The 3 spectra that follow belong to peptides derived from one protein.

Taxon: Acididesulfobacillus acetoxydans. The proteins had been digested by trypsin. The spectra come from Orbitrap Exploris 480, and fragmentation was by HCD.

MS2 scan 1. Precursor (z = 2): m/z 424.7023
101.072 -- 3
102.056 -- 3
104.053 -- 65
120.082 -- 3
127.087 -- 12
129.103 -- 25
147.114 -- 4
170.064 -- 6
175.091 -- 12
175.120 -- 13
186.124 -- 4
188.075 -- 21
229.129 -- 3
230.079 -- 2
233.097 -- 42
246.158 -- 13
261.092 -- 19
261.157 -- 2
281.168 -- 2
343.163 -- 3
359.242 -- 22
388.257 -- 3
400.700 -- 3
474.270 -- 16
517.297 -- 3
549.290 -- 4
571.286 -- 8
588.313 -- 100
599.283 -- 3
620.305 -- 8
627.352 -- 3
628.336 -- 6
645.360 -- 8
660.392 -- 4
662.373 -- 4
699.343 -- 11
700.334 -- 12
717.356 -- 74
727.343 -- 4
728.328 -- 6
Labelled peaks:
175.120  y1 +R
246.158  y2 +A
359.242  y3 +I
474.270  y4 +D
588.313  y5 +N
717.356  y6 +E
261.092  b2 +ME
229.129  y2-NH3
571.286  y5-NH3
699.343  y6-H2O
700.334  y6-NH3
233.097  a2
230.079  int(ND)
343.163  int(NDI)
102.056  imm E
104.053  imm M
Plausible peptides:
1) MENDIAR (99%)

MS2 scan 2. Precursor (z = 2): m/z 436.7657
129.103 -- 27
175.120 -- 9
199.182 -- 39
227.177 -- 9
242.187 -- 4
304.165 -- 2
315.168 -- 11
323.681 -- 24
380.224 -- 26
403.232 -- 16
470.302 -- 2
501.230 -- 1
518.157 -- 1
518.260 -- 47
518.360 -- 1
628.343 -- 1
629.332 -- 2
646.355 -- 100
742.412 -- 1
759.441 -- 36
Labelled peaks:
175.120  y1 +R
304.165  y2 +E
403.232  y3 +V
518.260  y4 +D
646.355  y5 +K
323.681  y5++
759.441  y6 +L
380.224  y6++
227.177  b2 +IL
470.302  b4 +KD
501.230  y4-NH3
628.343  y5-H2O
629.332  y5-NH3
315.168  y5-NH3++
742.412  y6-NH3
199.182  a2
242.187  int(LK)
Plausible peptides:
1) ILKDVER (99%)

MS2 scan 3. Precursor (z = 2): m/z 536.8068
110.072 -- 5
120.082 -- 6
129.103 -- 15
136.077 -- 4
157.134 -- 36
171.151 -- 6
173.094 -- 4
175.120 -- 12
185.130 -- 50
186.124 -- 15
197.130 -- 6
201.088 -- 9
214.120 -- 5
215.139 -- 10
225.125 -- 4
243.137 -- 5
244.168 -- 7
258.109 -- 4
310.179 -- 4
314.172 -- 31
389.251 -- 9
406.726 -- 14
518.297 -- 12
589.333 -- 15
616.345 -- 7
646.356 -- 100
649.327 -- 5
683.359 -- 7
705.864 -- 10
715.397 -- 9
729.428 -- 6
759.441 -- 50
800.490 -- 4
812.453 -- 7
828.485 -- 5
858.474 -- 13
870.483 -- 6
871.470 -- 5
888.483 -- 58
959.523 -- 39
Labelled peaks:
175.120  y1 +R
389.251  y3 +IT
518.297  y4 +E
589.333  y5 +A
646.356  y6 +G
759.441  y7 +L
888.483  y8 +E
959.523  y9 +A
185.130  b2 +IA
314.172  b3 +E
870.483  y8-H2O
157.134  a2
173.094  int(AE-CO)
197.130  int(IT-H2O)
201.088  int(AE)
215.139  int(IT)
225.125  int(EL-H2O)
243.137  int(EL)
258.109  int(GAE)
Plausible peptides:
1) IAELGAEITR (99%)

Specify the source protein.
Hypoxanthine phosphoribosyltransferase (DEACI_1625, A0A8S0WFE5).

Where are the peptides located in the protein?
MENDIAR (1-7), IAELGAEITR (19-28), ILKDVER (81-87).

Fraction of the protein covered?
That is 24 of 179 residues, so 13%.